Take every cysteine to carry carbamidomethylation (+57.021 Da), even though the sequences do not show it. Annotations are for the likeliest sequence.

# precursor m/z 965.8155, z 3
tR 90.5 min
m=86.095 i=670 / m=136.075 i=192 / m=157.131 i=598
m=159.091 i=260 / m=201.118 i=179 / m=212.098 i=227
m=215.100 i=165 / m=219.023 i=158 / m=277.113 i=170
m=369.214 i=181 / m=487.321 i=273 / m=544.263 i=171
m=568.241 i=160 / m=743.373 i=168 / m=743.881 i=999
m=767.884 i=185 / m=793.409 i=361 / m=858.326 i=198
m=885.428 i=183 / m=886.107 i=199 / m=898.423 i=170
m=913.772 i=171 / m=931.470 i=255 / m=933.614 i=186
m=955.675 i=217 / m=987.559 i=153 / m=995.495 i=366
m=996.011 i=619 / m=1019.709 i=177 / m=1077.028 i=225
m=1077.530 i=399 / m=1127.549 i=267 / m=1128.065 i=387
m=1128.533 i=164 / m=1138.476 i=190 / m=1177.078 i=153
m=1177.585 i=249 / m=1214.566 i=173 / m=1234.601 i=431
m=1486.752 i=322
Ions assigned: [(86.10, "imm(L/I)"), (136.08, "imm(Y)"), (157.13, "a(2)"), (159.09, "imm(W)"), (215.10, "int(DV)"), (487.32, "y(4)"), (743.37, "b(7)"), (743.88, "y(13) 2+"), (793.41, "y(14) 2+"), (885.43, "y(23) 3+"), (931.47, "y(16) 2+"), (987.56, "y(8)"), (995.50, "y(18) 2+"), (1077.03, "y(19) 2+"), (1077.53, "y(19) 2+ M+1"), (1127.55, "y(20) 2+"), (1177.08, "y(21) 2+"), (1177.59, "y(21) 2+ M+1"), (1234.60, "y(22) 2+"), (1486.75, "y(13)")]
Possible identities:
- ALGWDVTYGAEFVPSAEDHYTVIVQK, fairly confident, 90%
Modified residues: none
Chemical formula: C134H195N31O41
Calculated monoisotopic mass: 2894.4127 Da
Precursor mass error: +4.1 ppm
Bonds covered: 11 of 25
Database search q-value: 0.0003
Protein: Patellin-3 (L484_008304, W9RNQ0)
Observed mass: 2894.425 Da
Order not shown by the fragments: A1-G3, G9-A10, E11-F12, P14-D18, H19-V22, I23-K26

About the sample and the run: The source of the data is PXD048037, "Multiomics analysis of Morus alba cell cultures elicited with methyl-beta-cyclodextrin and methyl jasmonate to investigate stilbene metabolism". Species of origin: Morus alba. Experimental condition: material: suspension culture cells; extract: total protein, phenol extraction, tryptic digest. Digestion was done with trypsin. Acquired on 6550 iFunnel Q-TOF LC/MS with CID.